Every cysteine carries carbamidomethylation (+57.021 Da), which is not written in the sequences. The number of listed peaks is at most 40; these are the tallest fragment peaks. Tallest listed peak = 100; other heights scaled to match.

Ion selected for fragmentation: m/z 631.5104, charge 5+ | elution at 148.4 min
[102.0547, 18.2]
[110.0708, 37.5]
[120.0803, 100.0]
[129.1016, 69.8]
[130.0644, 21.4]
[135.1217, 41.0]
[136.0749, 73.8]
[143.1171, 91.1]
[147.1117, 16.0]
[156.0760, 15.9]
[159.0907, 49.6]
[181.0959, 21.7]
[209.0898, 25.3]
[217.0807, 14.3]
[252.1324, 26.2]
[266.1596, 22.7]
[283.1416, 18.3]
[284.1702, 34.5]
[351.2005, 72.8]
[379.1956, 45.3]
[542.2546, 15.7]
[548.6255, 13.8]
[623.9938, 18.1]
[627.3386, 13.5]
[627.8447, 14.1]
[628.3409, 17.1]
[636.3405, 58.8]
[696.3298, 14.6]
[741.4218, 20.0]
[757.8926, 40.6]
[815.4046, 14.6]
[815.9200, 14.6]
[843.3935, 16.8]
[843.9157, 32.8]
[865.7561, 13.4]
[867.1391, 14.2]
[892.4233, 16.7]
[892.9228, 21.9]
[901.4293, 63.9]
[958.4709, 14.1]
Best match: EPAVYFKEQFLDGDGWTSRWIESKHK
Probability: 90%
Alternatives: none in contention
Theoretical neutral mass: 3152.5356 Da
Error: -6.3 ppm
Backbone bonds with an ion: 9 of 25
Protein: Calreticulin (CALR, P27797)
Taxon: Homo sapiens
Fragment assignments: 120.0803 imm. F, 136.0749 imm. Y, 129.1016 y_1-H2O, 901.4293 y_15++, 636.3405 y_10++, 159.0907 imm. W, 379.1956 b_4-H2O, 757.8926 y_12++, 110.0708 imm. H, 284.1702 y_2, 843.9157 y_14++, 209.0898 b_2-H2O, 266.1596 y_2-H2O, 892.9228 y_15-NH3++, 741.4218 y_6, 102.0547 a_1, 628.3409 y_5, 892.4233 y_15-H2O++, 147.1117 y_1, 542.2546 b_5-H2O, 815.4046 y_13++, 217.0807 internal ES, 627.8447 y_10-H2O++ 13C, 627.3386 y_10-H2O++

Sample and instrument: The sample derives from Homo sapiens. Proteomic profiling of the brain-metastatic breast cancer cell line 231-BR, looking for biomarkers and therapeutic targets of brain metastasis. The runs appear to be fractions or samples (S1-S4) with replicate injections. Q-Exactive Plus LC-MS/MS proteomics of cell lysate; S1-S4 are fractions or sample sets, with 'Neg' and 'Pos' probably denoting set labels. The data were collected using HCD fragmentation.